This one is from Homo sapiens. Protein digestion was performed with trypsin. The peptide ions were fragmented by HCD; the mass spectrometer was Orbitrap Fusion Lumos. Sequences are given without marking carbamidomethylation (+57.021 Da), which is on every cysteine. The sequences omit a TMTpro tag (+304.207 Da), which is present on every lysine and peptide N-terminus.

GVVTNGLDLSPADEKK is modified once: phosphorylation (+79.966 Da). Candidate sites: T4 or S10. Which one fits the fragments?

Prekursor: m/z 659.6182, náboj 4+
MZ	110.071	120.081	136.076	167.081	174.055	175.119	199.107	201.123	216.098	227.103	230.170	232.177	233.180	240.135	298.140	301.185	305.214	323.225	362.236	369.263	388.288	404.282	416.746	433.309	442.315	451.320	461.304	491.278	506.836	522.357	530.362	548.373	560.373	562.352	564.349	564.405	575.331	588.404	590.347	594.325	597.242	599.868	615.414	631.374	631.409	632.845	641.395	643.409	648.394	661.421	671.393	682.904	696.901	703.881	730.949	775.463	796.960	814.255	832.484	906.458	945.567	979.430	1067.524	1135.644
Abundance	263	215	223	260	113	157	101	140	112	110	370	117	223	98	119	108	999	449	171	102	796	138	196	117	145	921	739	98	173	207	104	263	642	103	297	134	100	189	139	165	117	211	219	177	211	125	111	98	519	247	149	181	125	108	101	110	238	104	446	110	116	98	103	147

There is a fit between b4 at 661.421, b6 at 832.484 and b7 at 945.567 and S10, and none between b4 at 661.421, b6 at 832.484 and b7 at 945.567 and T4. S10 is the modified position, so the peptide reads GVVTNGLDLS(ph)PADEKK.

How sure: 99%
Explained peaks:
m/z 451.320: y1
m/z 442.315: y2 2+
m/z 506.836: y3 2+
m/z 564.349: y4 2+
m/z 599.868: y5 2+
m/z 648.394: y6 2+
m/z 362.236: b1
m/z 461.304: b2
m/z 560.373: b3
m/z 661.421: b4
m/z 775.463: b5
m/z 832.484: b6
m/z 945.567: b7
m/z 682.904: y7-H3PO4 2+
m/z 796.960: y9-H3PO4 2+
m/z 643.409: b4-H2O
m/z 433.309: a2
m/z 305.214: whole tag